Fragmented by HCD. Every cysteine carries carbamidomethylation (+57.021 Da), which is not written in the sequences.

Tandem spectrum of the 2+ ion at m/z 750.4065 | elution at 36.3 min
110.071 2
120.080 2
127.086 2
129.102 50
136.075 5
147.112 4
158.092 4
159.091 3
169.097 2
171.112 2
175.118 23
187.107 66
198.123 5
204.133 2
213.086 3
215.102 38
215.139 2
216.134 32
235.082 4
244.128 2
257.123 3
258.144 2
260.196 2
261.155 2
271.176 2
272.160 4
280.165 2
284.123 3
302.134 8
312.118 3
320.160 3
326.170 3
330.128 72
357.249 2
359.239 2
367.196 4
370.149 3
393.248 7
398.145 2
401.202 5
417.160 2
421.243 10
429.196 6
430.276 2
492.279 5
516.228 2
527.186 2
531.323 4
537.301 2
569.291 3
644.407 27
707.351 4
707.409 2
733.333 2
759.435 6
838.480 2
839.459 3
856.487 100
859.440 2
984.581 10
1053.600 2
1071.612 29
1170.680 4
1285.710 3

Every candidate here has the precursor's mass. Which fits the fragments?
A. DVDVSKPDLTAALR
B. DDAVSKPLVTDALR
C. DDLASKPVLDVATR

Select A (DVDVSKPDLTAALR). Matches among the b and y ions: 15 for A, 2 for B and 1 for C.

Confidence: almost certain
Marked peaks: 175.118 (y1); 359.239 (y3); 430.276 (y4); 531.323 (y5); 644.407 (y6); 759.435 (y7); 856.487 (y8); 984.581 (y9); 1071.612 (y10); 1170.680 (y11); 1285.710 (y12); 215.102 (b2); 330.128 (b3); 429.196 (b4); 516.228 (b5); 158.092 (y1-NH3); 271.176 (y2-NH3); 838.480 (y8-H2O); 839.459 (y8-NH3); 1053.600 (y10-H2O); 312.118 (b3-H2O); 187.107 (a2); 302.134 (a3); 401.202 (a4); 198.123 (internal SK-H2O); 213.086 (internal PD); 215.139 (internal LT); 216.134 (internal SK); 244.128 (internal TAA); 326.170 (internal PDL); 569.291 (internal PDLTAA)